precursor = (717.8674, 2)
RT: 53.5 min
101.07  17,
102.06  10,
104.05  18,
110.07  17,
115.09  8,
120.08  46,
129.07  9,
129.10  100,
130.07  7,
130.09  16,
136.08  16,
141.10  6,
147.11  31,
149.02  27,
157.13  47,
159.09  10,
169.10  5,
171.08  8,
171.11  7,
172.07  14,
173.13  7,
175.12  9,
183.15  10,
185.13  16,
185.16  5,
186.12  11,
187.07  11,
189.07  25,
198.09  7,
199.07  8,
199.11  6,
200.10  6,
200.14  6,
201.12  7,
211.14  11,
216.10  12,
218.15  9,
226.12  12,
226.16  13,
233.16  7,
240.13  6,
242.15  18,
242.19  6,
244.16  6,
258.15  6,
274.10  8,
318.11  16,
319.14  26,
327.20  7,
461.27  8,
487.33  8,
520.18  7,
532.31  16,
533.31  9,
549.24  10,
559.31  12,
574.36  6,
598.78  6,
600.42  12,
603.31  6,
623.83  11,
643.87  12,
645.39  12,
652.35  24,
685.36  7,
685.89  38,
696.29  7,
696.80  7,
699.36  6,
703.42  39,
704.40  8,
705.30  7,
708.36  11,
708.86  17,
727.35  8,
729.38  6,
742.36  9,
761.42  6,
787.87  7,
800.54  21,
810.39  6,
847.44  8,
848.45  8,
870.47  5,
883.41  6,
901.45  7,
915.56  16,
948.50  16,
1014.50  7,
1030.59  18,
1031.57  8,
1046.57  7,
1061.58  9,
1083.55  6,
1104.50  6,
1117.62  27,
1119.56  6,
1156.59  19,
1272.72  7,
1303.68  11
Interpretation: MGESDDSILRLAK [99%]
Modified residues: none
Monoisotopic mass: 1433.7184 Da
Explained intensity: 34%
Backbone bonds with an ion: 11 of 12
Residues the ladder does not order: S7-I8
Peak labels: 102.06 [imm E], 104.05 [imm M], 129.10 [y1-H2O+], 130.09 [y1-NH3+], 147.11 [y1+], 189.07 [b2+], 200.14 [y2-H2O+], 201.12 [y2-NH3+], 218.15 [y2+], 274.10 [int GES], 318.11 [b3+], 487.33 [y4+], 520.18 [b5+], 559.31 [y10++], 600.42 [y5+], 623.83 [y11++], 652.35 [y12++], 708.86 [precursor-H2O++], 800.54 [y7+], 915.56 [y8+], 1030.59 [y9+], 1104.50 [b10+], 1117.62 [y10+], 1303.68 [y12+]

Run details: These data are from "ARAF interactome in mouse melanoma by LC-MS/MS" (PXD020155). The sample was prepared from Mus musculus. The sample: strain: NRAS-mutated mouse melanoma cells; material: cultured melanoma cells; medium: HAM F-12 with 10% fetal bovine serum; extract: anti-ARAF immunoprecipitation, on-bead tryptic digest. Peptides were generated by digestion with trypsin. Recorded with HCD fragmentation (instrument: Q Exactive HF-X).